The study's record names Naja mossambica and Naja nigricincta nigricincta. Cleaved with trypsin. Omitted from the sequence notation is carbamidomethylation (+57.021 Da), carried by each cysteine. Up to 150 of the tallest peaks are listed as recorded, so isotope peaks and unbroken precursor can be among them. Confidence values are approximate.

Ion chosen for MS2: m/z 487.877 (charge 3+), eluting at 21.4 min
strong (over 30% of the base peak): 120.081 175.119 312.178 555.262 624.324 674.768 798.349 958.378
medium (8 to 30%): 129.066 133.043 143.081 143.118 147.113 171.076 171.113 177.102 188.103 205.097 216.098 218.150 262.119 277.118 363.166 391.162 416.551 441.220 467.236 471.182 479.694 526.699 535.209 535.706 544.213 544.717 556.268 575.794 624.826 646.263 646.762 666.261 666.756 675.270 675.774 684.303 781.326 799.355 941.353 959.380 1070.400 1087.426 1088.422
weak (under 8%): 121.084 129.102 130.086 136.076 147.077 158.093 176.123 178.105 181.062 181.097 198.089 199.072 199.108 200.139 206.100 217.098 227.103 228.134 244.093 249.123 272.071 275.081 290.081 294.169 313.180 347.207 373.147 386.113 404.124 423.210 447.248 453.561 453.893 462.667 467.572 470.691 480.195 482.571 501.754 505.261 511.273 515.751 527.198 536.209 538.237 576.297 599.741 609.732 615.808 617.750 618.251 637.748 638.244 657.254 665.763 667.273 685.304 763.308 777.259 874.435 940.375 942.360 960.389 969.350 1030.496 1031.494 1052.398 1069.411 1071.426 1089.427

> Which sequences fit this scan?
IGGFECNENEHR
Match probability: 0.99

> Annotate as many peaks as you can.
120.08,imm. F
121.08,imm. F iso1
133.04,imm. C(cam)
143.12,a2
158.09,y1-NH3
171.11,b2
175.12,y1
176.12,y1 iso1
177.10,internal-GF-CO
178.11,internal-GF-CO iso1
200.14,a3
205.10,internal-GF
206.10,internal-GF iso1
216.10,internal-NE-CO
228.13,b3
244.09,internal-NE
249.12,internal-FE-CO
262.12,internal-GGF
272.07,internal-EC-H2O
275.08,internal-CN
277.12,internal-FE
290.08,internal-EC
294.17,y2-H2O
312.18,y2
313.18,y2 iso1
386.11,internal-ECN-H2O
391.16,y6-NH3++
404.12,internal-ECN
423.21,y3-H2O
441.22,y3
470.69,y7-H2O++
471.18,y7-NH3++
479.69,y7++
480.20,y7++ iso1
535.21,y8-H2O++
535.71,y8-H2O++ iso1
536.21,y8-H2O++ iso2
538.24,y4-NH3
544.21,y8++
544.72,y8++ iso1
555.26,y4
556.27,y4 iso1
617.75,y9++
618.25,y9++ iso1
637.75,y10-NH3++
638.24,y10-NH3++ iso1
646.26,y10++
646.76,y10++ iso1
665.76,y11-H2O++
666.26,y11-NH3++
667.27,y5-NH3
674.77,y11++
675.27,y11++ iso1
675.77,y11++ iso2
684.30,y5
685.30,y5 iso1
781.33,y6-NH3
798.35,y6
799.36,y6 iso1
940.38,y7-H2O
941.35,y7-NH3
942.36,y7-NH3 iso1
958.38,y7
959.38,y7 iso1
960.39,y7 iso2
1069.41,y8-H2O
1070.40,y8-NH3
1087.43,y8
1088.42,y8 iso1
1089.43,y8 iso2

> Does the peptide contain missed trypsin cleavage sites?
No missed sites.

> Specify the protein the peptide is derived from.
Peptidase S1 domain-containing protein (A0A8C6Y2J5, Naja naja), residues 46 to 57; number of other genes with the same peptide: 1.